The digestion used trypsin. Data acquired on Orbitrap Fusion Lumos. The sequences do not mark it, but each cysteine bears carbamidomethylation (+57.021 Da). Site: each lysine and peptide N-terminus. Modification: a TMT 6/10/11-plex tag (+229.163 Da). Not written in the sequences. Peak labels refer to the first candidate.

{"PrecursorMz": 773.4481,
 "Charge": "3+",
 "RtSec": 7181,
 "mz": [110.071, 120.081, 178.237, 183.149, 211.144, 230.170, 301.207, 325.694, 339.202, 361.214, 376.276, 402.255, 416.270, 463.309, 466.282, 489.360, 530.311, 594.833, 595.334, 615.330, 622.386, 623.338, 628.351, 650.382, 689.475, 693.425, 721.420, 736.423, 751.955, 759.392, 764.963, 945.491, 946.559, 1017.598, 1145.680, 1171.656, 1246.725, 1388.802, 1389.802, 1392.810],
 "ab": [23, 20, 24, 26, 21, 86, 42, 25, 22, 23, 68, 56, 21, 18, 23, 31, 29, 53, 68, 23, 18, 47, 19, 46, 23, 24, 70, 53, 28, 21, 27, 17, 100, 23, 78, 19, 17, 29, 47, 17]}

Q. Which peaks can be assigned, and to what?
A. y1 +K = 376.276, y2 +S = 463.309, y3 +C = 623.338, y4 +I = 736.423, y6 +PI = 946.559, y7 +A = 1017.598, b2 +VS = 416.270, b4 +PH = 650.382, b4^2 = 325.694, b5 +A = 721.420, b5^2 = 361.214, b7^2 +PL = 466.282, b8^2 +Q = 530.311, b9^2 +E = 594.833, a4 = 622.386, a5 = 693.425, internal PL-CO = 183.149, internal PL = 211.144, internal PLQ = 339.202, Imm-H = 110.071, whole tag = 230.170, b9^2 M+1 = 595.334

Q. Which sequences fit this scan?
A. VSPHAPLQELAPIICSK (0.99)
Probably mixed in: ATPEMVSLLK, 2+, precursor 773.97. Ions: b2 = 402.255, y2 = 489.360, b4 = 628.351, y4 = 689.475, b5 = 759.392, b7 = 945.491, y8 = 1145.680, b9 = 1171.656, y9 = 1246.725